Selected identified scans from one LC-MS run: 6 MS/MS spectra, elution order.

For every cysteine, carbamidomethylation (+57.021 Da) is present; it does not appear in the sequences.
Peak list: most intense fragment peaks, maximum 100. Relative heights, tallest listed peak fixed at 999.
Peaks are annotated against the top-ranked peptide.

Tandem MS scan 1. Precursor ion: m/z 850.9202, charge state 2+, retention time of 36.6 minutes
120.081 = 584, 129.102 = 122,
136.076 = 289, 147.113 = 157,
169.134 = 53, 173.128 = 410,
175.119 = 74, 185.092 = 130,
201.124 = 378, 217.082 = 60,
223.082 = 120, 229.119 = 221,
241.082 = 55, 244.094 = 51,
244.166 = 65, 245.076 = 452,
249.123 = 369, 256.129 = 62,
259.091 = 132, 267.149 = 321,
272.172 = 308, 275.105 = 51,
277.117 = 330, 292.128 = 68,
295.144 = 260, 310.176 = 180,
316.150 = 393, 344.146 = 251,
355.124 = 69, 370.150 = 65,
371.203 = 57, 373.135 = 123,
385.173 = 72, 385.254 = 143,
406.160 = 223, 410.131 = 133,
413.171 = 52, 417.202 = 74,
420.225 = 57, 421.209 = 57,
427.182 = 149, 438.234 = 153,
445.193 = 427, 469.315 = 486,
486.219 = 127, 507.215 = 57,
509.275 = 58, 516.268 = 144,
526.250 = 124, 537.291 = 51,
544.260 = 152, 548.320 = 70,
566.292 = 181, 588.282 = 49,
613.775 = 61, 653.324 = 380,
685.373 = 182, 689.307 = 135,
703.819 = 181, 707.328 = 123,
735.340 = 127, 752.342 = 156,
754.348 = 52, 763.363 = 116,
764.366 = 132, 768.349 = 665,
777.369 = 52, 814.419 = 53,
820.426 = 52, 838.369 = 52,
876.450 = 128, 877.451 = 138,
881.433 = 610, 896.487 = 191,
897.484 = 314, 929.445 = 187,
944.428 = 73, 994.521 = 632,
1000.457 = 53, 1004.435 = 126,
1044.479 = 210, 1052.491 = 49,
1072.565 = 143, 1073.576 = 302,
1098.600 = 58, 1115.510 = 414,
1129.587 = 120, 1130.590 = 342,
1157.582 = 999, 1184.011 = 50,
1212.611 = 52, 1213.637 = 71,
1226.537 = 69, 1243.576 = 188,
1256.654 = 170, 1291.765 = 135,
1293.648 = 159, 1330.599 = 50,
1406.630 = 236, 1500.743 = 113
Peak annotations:
147.113  y1
310.176  y2
438.234  y3
509.275  y4
566.292  y5
653.324  y6
768.349  y7
881.433  y8
994.521  y9
1157.582  y10
1256.654  y11
201.124  b2
316.150  b3
445.193  b4
544.260  b5
707.328  b6
129.102  y1-H2O
420.225  y3-H2O
421.209  y3-NH3
427.182  b4-H2O
526.250  b5-H2O
689.307  b6-H2O
173.128  a2
516.268  a5
344.146  int(DEV)
136.076  imm Y
Proposed sequence: SLDEVYLIDSGAQYK, probability 0.99

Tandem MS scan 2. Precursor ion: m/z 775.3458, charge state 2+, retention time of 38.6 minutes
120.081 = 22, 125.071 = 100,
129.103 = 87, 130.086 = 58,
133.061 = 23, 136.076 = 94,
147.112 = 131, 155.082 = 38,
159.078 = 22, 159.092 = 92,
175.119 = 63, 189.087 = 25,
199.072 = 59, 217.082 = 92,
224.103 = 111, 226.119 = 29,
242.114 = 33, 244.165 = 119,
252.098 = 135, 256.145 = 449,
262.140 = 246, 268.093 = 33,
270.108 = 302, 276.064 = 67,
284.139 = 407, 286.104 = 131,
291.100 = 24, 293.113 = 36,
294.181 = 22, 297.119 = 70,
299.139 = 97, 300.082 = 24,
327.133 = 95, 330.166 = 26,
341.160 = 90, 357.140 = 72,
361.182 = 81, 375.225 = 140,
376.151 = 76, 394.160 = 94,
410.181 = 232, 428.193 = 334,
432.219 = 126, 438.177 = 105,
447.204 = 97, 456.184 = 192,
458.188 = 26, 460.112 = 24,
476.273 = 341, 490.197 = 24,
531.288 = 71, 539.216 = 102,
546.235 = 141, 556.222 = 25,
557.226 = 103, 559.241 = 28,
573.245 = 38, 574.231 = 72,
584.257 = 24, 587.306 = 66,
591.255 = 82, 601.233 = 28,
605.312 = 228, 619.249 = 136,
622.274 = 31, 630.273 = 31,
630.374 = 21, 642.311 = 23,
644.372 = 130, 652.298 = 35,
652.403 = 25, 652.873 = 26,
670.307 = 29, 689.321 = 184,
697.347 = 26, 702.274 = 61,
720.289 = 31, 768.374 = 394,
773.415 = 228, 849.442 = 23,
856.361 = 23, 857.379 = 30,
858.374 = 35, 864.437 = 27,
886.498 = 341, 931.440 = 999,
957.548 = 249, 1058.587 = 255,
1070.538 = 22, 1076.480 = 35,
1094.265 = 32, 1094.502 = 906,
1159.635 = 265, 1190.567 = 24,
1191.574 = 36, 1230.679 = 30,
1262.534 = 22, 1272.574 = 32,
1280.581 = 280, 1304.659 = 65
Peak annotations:
147.112  y1
262.140  y2
375.225  y3
476.273  y4
605.312  y5
768.374  y6
931.440  y7
1094.502  y8
1280.581  y9
689.321  y10^2
270.108  b3
456.184  b4
619.249  b5
129.103  y1-H2O
130.086  y1-NH3
587.306  y5-H2O
1076.480  y8-H2O
252.098  b3-H2O
438.177  b4-H2O
601.233  b5-H2O
242.114  a3
428.193  a4
591.255  a5
155.082  int(GP)
256.145  int(PW-CO)
284.139  int(PW)
293.113  int(YE)
299.139  int(YY-CO)
327.133  int(YY)
330.166  int(TID)
341.160  int(GPW)
376.151  int(YET-H2O)
394.160  int(YET)
447.204  int(PWY)
490.197  int(YYY)
557.226  int(YYET)
136.076  imm Y
159.092  imm W
Proposed sequence: DGPWYYYETIDK, probability 0.99

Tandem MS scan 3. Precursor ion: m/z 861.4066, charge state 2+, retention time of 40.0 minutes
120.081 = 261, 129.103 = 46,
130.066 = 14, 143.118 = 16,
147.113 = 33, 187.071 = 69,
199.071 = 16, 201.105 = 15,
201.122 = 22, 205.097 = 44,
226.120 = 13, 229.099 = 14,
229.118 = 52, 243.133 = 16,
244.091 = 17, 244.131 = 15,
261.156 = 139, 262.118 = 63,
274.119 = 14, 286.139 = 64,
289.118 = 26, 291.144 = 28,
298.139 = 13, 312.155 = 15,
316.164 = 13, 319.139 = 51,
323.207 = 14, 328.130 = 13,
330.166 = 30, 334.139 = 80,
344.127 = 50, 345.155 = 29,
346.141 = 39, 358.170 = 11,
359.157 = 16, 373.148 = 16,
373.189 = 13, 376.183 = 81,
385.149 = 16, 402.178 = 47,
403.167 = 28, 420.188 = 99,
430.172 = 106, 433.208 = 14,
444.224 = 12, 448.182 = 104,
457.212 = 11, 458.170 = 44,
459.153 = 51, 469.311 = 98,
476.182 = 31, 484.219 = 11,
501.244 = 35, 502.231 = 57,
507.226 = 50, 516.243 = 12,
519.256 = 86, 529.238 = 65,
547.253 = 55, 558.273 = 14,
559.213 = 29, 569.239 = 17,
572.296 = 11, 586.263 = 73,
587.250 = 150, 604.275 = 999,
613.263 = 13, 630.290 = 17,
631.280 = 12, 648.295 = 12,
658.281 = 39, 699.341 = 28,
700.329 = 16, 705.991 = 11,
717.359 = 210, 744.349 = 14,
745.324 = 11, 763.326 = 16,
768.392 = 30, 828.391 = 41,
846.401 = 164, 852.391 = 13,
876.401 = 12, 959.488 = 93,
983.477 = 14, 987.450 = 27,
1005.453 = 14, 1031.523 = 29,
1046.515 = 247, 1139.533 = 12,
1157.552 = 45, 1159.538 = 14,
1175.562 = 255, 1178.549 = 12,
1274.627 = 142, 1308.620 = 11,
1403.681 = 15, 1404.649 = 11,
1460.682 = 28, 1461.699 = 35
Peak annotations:
147.113  y1
261.156  y2
376.183  y3
507.226  y4
604.275  y5
717.359  y6
846.401  y7
959.488  y8
1046.515  y9
1175.562  y10
1274.627  y11
1403.681  y12
1460.682  y13
262.118  b3
319.139  b4
448.182  b5
547.253  b6
763.326  b8
876.401  b9
1005.453  b10
129.103  y1-H2O
244.131  y2-NH3
358.170  y3-H2O
359.157  y3-NH3
586.263  y5-H2O
587.250  y5-NH3
700.329  y6-NH3
828.391  y7-H2O
1157.552  y10-H2O
430.172  b5-H2O
529.238  b6-H2O
658.281  b7-H2O
987.450  b10-H2O
291.144  a4
420.188  a5
519.256  a6
187.071  int(GE)
201.105  int(PM-CO)
201.122  int(SI)
205.097  int(GF)
229.099  int(PM)
229.118  int(EV)
243.133  int(IE)
286.139  int(GEV)
312.155  int(ESI-H2O)
330.166  int(ESI)
334.139  int(FGE)
344.127  int(PMD)
433.208  int(FGEV)
457.212  int(LPMD)
458.170  int(PMDN)
120.081  imm F
Proposed sequence: GGFGEVESIELPMDNK, probability 0.99

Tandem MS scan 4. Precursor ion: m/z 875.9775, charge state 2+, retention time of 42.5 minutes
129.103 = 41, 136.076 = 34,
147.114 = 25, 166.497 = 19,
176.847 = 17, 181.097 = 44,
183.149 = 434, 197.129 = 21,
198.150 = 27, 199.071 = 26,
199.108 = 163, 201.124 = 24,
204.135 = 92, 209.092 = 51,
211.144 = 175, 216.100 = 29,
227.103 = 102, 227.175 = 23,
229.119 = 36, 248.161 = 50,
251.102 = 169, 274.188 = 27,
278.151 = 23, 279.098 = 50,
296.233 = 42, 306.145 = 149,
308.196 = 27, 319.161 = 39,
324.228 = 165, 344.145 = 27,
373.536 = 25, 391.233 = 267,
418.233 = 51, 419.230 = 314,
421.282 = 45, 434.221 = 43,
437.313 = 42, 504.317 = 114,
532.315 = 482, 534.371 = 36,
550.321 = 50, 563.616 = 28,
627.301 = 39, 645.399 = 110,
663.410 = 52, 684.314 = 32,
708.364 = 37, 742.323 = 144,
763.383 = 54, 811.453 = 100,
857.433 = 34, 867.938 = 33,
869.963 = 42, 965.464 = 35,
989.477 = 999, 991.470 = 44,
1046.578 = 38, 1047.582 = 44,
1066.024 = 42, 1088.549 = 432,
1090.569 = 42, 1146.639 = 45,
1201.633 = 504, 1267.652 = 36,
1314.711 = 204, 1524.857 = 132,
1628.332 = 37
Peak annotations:
147.114  y1
248.161  y2
434.221  y4
763.383  y7
989.477  y9
1088.549  y10
1201.633  y11
1314.711  y12
1524.857  y14
811.453  y15^2
227.103  b2
550.321  b5
663.410  b6
129.103  y1-H2O
209.092  b2-H2O
306.145  b3-H2O
419.230  b4-H2O
532.315  b5-H2O
645.399  b6-H2O
199.108  a2
183.149  int(PI-CO)
197.129  int(VP)
201.124  int(SL)
211.144  int(PI)
227.175  int(II)
308.196  int(PPI)
324.228  int(PII)
421.282  int(PPII)
437.313  int(PIII)
627.301  int(PESLEA)
Proposed sequence: EPPIIIVPESLEADTK, probability 0.99

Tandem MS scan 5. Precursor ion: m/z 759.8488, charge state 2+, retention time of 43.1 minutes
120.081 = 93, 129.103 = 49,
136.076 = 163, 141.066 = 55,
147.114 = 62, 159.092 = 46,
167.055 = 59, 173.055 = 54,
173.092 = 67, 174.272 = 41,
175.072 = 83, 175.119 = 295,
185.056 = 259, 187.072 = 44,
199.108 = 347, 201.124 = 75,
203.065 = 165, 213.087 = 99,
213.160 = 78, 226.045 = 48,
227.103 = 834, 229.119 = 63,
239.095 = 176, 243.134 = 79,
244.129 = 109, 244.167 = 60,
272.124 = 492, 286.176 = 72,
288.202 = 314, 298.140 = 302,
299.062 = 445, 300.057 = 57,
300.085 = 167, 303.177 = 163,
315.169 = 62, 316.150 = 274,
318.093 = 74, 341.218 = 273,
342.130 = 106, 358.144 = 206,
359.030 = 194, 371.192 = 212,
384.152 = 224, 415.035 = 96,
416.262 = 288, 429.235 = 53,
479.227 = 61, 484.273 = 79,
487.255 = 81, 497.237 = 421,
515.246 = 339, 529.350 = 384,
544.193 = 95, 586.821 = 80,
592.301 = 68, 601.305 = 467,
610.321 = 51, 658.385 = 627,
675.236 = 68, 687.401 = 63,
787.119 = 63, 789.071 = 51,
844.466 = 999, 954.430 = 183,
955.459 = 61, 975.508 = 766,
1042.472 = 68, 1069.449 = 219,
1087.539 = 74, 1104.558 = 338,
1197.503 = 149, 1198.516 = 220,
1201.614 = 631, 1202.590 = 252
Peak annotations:
175.119  y1
303.177  y2
416.262  y3
529.350  y4
658.385  y5
844.466  y6
975.508  y7
1104.558  y8
1201.614  y9
601.305  y9^2
203.065  b2
318.093  b3
544.193  b5
675.236  b6
1087.539  y8-NH3
592.301  y9-H2O^2
185.056  b2-H2O
300.085  b3-H2O
1198.516  b10-H2O
175.072  a2
199.108  int(PE-CO)
213.087  int(DP)
227.103  int(PE)
243.134  int(EL)
342.130  int(DPE)
358.144  int(PEM)
484.273  int(ELLQ)
159.092  imm W
Proposed sequence: DSDPEMWELLQR, probability 0.99

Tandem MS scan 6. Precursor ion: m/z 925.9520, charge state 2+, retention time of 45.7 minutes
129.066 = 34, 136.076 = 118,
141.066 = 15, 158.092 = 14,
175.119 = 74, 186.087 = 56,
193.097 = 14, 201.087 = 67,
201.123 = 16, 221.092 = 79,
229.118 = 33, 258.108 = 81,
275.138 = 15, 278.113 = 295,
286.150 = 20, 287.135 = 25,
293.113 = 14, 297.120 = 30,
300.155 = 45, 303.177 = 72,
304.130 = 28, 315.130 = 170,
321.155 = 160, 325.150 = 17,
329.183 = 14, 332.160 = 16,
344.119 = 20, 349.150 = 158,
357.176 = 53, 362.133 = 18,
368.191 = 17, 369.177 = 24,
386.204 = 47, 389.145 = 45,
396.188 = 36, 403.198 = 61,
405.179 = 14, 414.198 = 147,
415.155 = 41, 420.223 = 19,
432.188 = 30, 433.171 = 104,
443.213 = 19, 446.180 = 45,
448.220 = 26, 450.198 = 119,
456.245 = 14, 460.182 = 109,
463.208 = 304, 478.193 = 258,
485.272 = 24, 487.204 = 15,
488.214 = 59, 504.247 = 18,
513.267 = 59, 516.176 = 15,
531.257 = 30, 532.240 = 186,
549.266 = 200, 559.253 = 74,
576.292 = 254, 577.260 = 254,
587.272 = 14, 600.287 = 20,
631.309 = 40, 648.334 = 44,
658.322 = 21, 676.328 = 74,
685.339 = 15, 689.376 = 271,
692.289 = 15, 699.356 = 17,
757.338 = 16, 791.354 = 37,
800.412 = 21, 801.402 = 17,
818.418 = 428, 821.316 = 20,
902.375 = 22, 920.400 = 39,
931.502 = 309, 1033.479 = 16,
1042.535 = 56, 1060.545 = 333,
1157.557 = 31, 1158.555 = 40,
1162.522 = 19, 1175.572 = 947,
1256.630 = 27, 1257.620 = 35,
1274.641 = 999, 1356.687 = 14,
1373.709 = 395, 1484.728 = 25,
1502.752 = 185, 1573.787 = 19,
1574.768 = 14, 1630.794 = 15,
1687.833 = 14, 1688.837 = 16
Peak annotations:
175.119  y1
303.177  y2
463.208  y3
576.292  y4
689.376  y5
818.418  y6
931.502  y7
1060.545  y8
1175.572  y9
1274.641  y10
1373.709  y11
1502.752  y12
1573.787  y13
1687.833  y15
221.092  b2
278.113  b3
349.150  b4
478.193  b5
577.260  b6
676.328  b7
791.354  b8
920.400  b9
1033.479  b10
1162.522  b11
158.092  y1-NH3
286.150  y2-NH3
446.180  y3-NH3
800.412  y6-H2O
1042.535  y8-H2O
1157.557  y9-H2O
1158.555  y9-NH3
1256.630  y10-H2O
1356.687  y11-NH3
1484.728  y12-H2O
460.182  b5-H2O
559.253  b6-H2O
658.322  b7-H2O
193.097  a2
321.155  a4
450.198  a5
549.266  a6
648.334  a7
129.066  int(GA)
186.087  int(GGA)
201.087  int(AE)
201.123  int(EV-CO)
229.118  int(EV)
258.108  int(GAE)
300.155  int(AEV)
315.130  int(GGAE)
357.176  int(GAEV)
443.213  int(EVVD)
487.204  int(DEIE)
136.076  imm Y
1688.837  y15 M+1
Proposed sequence: YGGAEVVDEIELLCQR, probability 0.99

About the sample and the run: In terms of species, the sample is from Homo sapiens. Sample conditions: run type: fraction series; strain: Hep3B; material: cells; health: hepatocellular carcinoma; method: Q Exactive, data-dependent LC-MS/MS; fraction: fraction 1. The experiment used HCD for fragmentation.